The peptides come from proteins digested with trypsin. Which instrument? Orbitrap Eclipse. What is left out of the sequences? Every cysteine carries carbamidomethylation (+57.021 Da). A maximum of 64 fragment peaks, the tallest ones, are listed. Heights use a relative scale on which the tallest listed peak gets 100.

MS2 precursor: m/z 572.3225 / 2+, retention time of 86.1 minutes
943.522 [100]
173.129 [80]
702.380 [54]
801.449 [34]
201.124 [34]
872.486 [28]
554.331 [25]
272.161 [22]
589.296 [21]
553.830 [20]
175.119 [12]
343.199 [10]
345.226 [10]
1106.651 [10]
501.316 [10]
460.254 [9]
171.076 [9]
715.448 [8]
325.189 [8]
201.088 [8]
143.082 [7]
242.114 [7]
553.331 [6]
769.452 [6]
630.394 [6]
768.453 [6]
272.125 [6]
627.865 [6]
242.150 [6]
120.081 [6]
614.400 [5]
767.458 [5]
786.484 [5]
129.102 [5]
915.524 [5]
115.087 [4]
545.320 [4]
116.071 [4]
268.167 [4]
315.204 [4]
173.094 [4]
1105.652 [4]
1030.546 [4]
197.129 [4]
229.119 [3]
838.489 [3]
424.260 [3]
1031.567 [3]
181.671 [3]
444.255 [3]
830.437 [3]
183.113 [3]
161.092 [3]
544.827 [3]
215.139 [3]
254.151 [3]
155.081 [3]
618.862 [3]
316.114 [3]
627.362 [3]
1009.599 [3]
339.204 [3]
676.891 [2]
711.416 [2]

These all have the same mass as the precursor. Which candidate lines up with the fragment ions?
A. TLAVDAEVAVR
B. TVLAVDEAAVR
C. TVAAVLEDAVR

Answer: C
Match counts for b and y ions: 3 for A, 5 for B and 11 for C.

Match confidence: high, 99%
Identified fragments:
ion	m/z
y1	175.119
y3	345.226
y4	460.254
y5	589.296
y6	702.380
y7	801.449
y8	872.486
y9	943.522
b2	201.124
b3	272.161
b4	343.199
b2-H2O	183.113
b3-H2O	254.151
b4-H2O	325.189
b5-H2O	424.260
a2	173.129
a4	315.204
internal-AA-CO	115.087
internal-AA	143.082
internal-VAA	242.150
internal-EDA	316.114
Looks chimeric with: STAEAFPGLAHTAALVR (3+, m/z 571.31): y6 630.394, y7 767.458, y8 838.489, y11 1105.652